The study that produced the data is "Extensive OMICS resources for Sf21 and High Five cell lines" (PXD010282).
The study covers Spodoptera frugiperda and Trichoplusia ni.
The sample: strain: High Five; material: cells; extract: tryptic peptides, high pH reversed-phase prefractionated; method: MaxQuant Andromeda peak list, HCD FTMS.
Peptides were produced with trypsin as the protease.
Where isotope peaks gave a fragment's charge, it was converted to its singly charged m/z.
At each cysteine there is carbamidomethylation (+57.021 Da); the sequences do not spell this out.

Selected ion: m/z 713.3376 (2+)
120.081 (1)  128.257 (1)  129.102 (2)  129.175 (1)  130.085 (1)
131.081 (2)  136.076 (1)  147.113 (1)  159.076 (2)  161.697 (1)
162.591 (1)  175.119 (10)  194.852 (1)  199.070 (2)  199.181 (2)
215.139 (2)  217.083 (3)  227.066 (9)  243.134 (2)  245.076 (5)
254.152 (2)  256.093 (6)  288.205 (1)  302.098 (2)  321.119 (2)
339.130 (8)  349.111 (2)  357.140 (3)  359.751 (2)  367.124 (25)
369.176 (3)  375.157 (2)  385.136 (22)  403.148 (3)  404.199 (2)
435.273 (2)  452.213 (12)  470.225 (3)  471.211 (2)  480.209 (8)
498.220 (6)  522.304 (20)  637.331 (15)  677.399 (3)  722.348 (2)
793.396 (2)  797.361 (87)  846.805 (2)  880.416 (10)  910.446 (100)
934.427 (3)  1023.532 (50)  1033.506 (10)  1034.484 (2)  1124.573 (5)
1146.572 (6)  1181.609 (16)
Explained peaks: y1 = 175.119; y2 = 288.205; y3 = 435.273; y4 = 522.304; y5 = 637.331; y6 = 797.361; y7 = 910.446; y8 = 1023.532; y9 = 1124.573; y10 = 1181.609; b2 = 245.076; b3 = 302.098; b4 = 403.148; b2-H2O = 227.066; b4-H2O = 385.136; b5-H2O = 498.220; a2 = 217.083; GT-CO internal = 131.081; GT internal = 159.076; TL internal = 215.139; imm(F) = 120.081
Best hit: EDGTLLCDSFIR
Chance of being right: 0.99
Modified residues: only the fixed ones | Elemental formula: C60H96N16O22S | Theoretical neutral mass: 1424.6606 Da | Error: +0.0 ppm | Share of listed intensity explained: 73% | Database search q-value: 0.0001 | Neutral mass: 1424.661 Da